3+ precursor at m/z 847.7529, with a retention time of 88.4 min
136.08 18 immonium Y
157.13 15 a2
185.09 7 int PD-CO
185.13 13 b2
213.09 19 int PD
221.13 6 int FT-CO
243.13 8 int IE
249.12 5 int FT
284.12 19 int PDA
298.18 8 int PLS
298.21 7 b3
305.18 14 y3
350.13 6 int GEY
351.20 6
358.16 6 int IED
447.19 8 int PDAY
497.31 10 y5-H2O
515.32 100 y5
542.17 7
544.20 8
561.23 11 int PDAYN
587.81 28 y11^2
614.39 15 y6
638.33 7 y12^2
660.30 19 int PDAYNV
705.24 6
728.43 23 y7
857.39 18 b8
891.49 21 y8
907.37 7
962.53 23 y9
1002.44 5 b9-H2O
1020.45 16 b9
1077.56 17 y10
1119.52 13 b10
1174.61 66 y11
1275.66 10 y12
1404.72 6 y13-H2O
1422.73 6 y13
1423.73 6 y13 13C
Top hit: ALIEDEGEYVFTPDAYNVPLSAK
Certainty: 99%
Alternative assignments: -
PTMs: none
Theoretical neutral mass: 2540.2323 Da
Protein: Myosin-binding protein C, slow-type (Mybpc1, A0A571BEN1)
Species: Mus musculus
Stretches of unproven order: A1-L2, E4-E8, P19-L20, S21-K23

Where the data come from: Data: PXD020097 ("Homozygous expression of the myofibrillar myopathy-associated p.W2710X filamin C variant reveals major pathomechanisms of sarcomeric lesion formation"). Sample: Mus musculus. Sample details: material: soleus muscle fiber sarcoplasm, laser-microdissected; extract: tryptic digest. Digestion was done with trypsin. Mass spectrometer: Q Exactive.